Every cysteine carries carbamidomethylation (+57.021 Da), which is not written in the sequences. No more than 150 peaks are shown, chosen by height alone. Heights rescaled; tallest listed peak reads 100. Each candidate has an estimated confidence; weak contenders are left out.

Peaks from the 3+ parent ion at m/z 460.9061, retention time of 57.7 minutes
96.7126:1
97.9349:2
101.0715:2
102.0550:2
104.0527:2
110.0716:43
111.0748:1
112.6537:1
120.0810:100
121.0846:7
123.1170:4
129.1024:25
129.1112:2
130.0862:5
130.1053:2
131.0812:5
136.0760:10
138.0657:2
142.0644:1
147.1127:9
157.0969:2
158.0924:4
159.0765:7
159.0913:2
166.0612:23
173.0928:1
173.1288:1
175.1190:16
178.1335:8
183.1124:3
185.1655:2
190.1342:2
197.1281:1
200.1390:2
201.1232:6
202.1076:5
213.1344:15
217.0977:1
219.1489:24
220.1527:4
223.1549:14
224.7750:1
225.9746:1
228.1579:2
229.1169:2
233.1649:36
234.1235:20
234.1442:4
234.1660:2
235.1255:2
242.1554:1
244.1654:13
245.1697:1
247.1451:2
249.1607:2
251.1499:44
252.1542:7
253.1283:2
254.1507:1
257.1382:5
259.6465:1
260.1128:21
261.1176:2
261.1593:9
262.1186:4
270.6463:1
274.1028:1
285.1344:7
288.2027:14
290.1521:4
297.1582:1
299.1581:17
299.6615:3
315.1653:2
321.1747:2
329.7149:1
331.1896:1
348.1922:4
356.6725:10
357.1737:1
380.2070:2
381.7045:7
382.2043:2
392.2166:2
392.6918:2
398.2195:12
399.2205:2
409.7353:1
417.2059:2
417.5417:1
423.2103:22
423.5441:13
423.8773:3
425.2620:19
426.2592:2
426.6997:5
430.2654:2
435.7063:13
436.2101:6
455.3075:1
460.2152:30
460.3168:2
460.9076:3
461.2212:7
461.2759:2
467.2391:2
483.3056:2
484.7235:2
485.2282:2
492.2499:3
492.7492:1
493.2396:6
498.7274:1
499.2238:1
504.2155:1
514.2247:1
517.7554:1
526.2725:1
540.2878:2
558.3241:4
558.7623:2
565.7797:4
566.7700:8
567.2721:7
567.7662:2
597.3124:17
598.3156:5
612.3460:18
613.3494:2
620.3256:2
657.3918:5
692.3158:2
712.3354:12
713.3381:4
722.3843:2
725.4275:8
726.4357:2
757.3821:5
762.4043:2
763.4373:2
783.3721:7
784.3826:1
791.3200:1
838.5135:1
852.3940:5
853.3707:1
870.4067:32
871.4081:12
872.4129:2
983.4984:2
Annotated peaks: [(175.1190, "y1 +R"), (288.2027, "y2 +L"), (425.2620, "y3 +H"), (213.1344, "y3++"), (540.2878, "y4 +D"), (270.6463, "y4++"), (597.3124, "y5 +G"), (299.1581, "y5++"), (712.3354, "y6 +D"), (356.6725, "y6++"), (783.3721, "y7 +A"), (870.4067, "y8 +S"), (435.7063, "y8++"), (983.4984, "y9 +L"), (492.2499, "y9++"), (565.7797, "y10++ +F"), (423.2103, "y11+++ +H"), (251.1499, "b2 +LH"), (398.2195, "b3 +F"), (158.0924, "y1-NH3"), (290.1521, "y5-H2O++"), (852.3940, "y8-H2O"), (853.3707, "y8-NH3"), (426.6997, "y8-H2O++"), (380.2070, "b3-H2O"), (223.1549, "a2"), (460.9076, "prec+++"), (131.0812, "internal SA-CO"), (159.0765, "internal SA"), (173.1288, "internal LS-CO"), (183.1124, "internal LS-H2O"), (201.1232, "internal LS"), (233.1649, "internal FL-CO"), (257.1382, "internal HF-CO"), (261.1593, "internal FL"), (274.1028, "internal SAD"), (285.1344, "internal HF"), (348.1922, "internal FLS"), (110.0716, "immonium H"), (120.0810, "immonium F"), (111.0748, "immonium H M+1"), (121.0846, "immonium F M+1"), (234.1660, "internal FL-CO M+1"), (252.1542, "b2 M+1"), (299.6615, "y5++ M+1"), (357.1737, "y6++ M+1"), (399.2205, "b3 M+1"), (423.5441, "y11+++ M+1"), (423.8773, "y11+++ M+2"), (436.2101, "y8++ M+1"), (492.7492, "y9++ M+1"), (598.3156, "y5 M+1"), (713.3381, "y6 M+1"), (784.3826, "y7 M+1"), (871.4081, "y8 M+1"), (872.4129, "y8 M+2")]
Candidate sequences:
1. LHFLSADGDHLR: secure
Mods: none; Formula: C61H93N19O18; Intensity explained: 60%; Bond coverage: 11 of 11; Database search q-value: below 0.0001; From protein: Palmitoyl-protein thioesterase 1 (NEMVEDRAFT_v1g187212, A7S9F2); Position in protein: 240-251

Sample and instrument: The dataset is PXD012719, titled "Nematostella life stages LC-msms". Taxonomy: Nematostella vectensis. The protease used was trypsin. Peptides were fragmented with HCD and the spectra were recorded on Q Exactive.